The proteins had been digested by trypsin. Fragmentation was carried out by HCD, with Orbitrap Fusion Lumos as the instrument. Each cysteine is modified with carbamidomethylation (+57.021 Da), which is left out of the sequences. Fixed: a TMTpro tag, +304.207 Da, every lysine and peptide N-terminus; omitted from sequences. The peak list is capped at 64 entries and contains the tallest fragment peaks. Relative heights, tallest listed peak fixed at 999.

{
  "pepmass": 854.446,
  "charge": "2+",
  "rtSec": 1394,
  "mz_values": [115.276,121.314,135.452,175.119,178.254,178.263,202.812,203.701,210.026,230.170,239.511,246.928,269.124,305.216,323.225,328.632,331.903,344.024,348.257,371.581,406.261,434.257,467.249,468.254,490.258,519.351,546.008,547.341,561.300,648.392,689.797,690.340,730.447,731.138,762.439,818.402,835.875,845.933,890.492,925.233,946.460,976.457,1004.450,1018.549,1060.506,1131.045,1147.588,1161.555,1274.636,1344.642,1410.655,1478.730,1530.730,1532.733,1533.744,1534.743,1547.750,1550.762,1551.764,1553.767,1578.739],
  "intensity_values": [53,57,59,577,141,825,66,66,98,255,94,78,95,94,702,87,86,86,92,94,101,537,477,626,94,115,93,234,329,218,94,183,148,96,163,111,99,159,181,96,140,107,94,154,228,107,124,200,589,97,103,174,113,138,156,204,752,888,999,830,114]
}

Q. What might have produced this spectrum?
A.
* ELTNQQEASVER - confident

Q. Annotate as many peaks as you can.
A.
175.12 → y1
305.22 → cleaved tag
406.26 → a1
434.26 → b1
490.26 → y4
519.35 → a2
547.34 → b2
561.30 → y5
648.39 → b3
690.34 → y6
762.44 → b4
818.40 → y7
845.93 → p-NH3(2+)
890.49 → b5
946.46 → y8
1018.55 → b6
1060.51 → y9
1147.59 → b7
1161.56 → y10
1274.64 → y11

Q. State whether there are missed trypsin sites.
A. Missed cleavages: none.

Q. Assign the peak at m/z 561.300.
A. Peak at m/z 561.300, assigned y5: the last 5 residues (ASVER), charge 1+.

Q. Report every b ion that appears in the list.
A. b1, b2, b3, b4, b5, b6 and b7.